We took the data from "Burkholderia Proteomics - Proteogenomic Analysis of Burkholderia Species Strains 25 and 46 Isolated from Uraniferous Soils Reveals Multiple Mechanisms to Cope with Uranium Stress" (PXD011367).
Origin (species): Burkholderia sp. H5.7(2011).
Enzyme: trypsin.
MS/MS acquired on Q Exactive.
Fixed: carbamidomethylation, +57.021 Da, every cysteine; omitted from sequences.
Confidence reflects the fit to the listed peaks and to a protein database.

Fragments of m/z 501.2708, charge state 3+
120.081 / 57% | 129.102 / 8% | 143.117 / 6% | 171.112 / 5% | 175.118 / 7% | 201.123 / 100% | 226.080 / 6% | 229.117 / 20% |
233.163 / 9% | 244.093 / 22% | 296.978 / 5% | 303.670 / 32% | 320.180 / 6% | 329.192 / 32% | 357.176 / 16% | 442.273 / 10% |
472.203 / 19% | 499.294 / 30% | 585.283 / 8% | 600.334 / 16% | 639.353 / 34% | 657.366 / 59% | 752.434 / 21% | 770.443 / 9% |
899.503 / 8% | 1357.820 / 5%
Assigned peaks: y1 (175.118), y3 (329.192), y4 (442.273), y5 (499.294), y6 (600.334), y7 (657.366), y8 (770.443), b2 (229.117), b3 (357.176), b4 (472.203), b5 (585.283), y7-H2O (639.353), y7-H2O++ (320.180), y8-H2O (752.434), y9-H2O (899.503), a2 (201.123), internal-LG-CO (143.117), internal-LG (171.112), internal-QD (244.093), Imm-F (120.081)
Match: DIQDIFLGTGLGPR, probability 0.99
PTMs: none; Elemental formula: C67H108N18O21; Calculated mass: 1500.7936 Da; Mass error: -2.0 ppm; Share of listed intensity explained: 88%; Stretches of unproven order: D1-I2, G12-P13